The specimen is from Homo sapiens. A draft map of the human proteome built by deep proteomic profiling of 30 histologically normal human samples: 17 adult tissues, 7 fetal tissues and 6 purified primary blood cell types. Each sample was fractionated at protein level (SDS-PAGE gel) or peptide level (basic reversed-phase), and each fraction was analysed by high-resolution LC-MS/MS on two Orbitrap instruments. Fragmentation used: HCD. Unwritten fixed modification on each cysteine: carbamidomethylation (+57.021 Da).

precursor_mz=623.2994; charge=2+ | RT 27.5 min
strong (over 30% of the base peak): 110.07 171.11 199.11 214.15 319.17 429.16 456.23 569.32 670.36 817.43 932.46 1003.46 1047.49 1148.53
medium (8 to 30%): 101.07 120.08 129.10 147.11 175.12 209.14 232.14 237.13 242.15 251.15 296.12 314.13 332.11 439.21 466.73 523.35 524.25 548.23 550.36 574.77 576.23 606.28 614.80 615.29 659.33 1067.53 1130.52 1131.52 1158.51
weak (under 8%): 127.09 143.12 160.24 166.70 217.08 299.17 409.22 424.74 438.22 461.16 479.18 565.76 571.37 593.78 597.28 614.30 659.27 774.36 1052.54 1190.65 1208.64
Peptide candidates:
1. PTDDFTLHSGR (firm, 99%)
Molecular formula: C53H80N16O19
Cleavages seen: 10 of 10
From protein: Sushi domain-containing protein 2 (SUSD2, Q9UGT4)
Protein's organism: Homo sapiens
Neutral mass: 1244.584 Da
Order taken from the database: none
Assigned peaks: y1 (175.12), y2 (232.14), y3 (319.17), y4 (456.23), y5 (569.32), y6 (670.36), y7 (817.43), y7(2+) (409.22), y8 (932.46), y8(2+) (466.73), y9 (1047.49), y9(2+) (524.25), y10 (1148.53), y10(2+) (574.77), b2 (199.11), b3 (314.13), b4 (429.16), b5 (576.23), y4-H2O (438.22), y4-NH3 (439.21), y10-H2O (1130.52), y10-H2O(2+) (565.76), b3-H2O (296.12), b6-H2O (659.27), a2 (171.11), a5 (548.23), precursor-H2O(2+) (614.30), int TD (217.08), int LH (251.15), int TDD (332.11), int TDDF (479.18), imm H (110.07), imm F (120.08)